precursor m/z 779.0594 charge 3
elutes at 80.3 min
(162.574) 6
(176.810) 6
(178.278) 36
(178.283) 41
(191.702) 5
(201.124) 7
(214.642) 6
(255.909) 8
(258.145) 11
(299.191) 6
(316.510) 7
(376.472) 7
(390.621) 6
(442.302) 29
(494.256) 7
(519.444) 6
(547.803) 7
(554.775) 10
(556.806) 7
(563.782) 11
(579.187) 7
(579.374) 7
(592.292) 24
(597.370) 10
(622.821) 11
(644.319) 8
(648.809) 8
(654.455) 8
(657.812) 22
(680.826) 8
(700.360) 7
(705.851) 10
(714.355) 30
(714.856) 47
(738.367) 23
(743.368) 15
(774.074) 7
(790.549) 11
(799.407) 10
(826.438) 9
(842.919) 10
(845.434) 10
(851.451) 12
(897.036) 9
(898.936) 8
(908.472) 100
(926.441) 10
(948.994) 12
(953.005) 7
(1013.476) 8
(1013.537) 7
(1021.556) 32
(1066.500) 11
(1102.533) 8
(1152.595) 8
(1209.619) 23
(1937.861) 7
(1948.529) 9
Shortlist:
- SVHKDDLMSLGMLGLYDALEK - 90%
PTMs: none | Molecular formula: C102H167N25O33S2 | Theoretical neutral mass: 2334.1600 Da | Precursor error: -1.5 ppm | From protein: RNA polymerase sigma-D factor (sigD, P10726) | Precursor neutral mass: 2334.156 Da | Order taken from the database: S1-M8, Y16-K21
What each peak is:
  738.367 y6
  851.451 y7
  908.472 y8
  1021.556 y9
  1152.595 y10
  1209.619 y11
  926.441 b8
  1013.476 b9
  563.782 b10++
  592.292 b11++
  657.812 b12++
  714.355 b13++
  799.407 b15++
  258.145 y2-H2O
  554.775 b10-H2O++
  648.809 b12-H2O++
  201.124 int(SL)
  714.856 b13++ isotope

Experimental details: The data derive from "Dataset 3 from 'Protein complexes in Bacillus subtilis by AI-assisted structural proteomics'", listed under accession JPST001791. The analysed material came from Bacillus subtilis subsp. subtilis str. 168. Protease used: trypsin. The measurements were made on Orbitrap Fusion Lumos.